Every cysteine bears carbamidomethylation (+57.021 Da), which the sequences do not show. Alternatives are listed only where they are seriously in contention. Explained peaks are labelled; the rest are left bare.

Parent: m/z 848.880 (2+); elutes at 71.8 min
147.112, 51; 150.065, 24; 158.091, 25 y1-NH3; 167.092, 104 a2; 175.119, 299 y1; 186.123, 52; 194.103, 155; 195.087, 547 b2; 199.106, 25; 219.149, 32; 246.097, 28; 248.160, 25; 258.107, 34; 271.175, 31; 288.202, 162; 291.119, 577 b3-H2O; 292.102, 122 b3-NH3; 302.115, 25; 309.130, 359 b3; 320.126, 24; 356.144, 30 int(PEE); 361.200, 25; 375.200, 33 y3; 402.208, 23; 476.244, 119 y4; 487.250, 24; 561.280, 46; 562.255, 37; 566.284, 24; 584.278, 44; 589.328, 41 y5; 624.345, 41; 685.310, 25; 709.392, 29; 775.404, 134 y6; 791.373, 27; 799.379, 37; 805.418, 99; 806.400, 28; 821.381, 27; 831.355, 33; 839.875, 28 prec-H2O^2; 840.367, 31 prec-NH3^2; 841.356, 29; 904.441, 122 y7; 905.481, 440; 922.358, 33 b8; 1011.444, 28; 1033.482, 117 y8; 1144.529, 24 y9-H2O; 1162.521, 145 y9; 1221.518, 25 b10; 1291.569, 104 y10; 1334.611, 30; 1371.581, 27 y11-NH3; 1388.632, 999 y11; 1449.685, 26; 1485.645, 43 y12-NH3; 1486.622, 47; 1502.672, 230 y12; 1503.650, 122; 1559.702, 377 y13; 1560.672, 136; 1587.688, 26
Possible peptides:
1. HGNPEEEEWLTAER [0.99]
Bond coverage: 12 of 13 | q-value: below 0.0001 | Source protein: Ubiquitin carboxyl-terminal hydrolase 9X (USP9X, Q93008) | Residues: 372-385 | Observed mass: 1695.745 Da | Order not fixed by the main ion series: A12-E13

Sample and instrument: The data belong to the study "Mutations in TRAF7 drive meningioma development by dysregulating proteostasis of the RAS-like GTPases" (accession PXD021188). Biological source: Homo sapiens. Experimental condition: material: primary meningeal cells; extract: tryptic digest, total proteome. The protease used was trypsin. Mass spectrometer: Q Exactive HF.